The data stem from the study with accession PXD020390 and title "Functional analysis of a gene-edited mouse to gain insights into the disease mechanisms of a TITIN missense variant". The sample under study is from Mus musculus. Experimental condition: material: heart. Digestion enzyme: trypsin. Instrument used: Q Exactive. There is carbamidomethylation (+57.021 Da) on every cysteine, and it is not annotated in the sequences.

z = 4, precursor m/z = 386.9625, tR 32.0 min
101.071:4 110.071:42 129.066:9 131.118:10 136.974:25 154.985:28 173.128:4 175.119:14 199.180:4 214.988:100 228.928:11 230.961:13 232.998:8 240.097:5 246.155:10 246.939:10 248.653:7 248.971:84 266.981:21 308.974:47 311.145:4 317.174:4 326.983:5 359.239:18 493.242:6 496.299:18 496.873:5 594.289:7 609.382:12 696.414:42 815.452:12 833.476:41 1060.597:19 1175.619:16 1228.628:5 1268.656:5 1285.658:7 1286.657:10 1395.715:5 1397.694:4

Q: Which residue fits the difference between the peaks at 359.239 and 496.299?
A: The distance between the peaks is 137.060, which fits the residue mass of histidine (H), 137.059.

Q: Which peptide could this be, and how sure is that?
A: LQQDGGLHSLHIAR
Est. probability: 99%

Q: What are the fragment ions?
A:
m/z 101.07: immonium Q
m/z 110.07: immonium H
m/z 175.12: y1
m/z 246.16: y2
m/z 248.65: y4²⁺
m/z 359.24: y3
m/z 496.30: y4
m/z 609.38: y5
m/z 696.41: y6
m/z 833.48: y7
m/z 1060.60: y10
m/z 1175.62: y11
m/z 1286.66: y12-NH3

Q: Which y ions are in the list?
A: y1, y2, y3, y4, y5, y6, y7, y10 and y11.

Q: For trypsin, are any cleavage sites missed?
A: None present.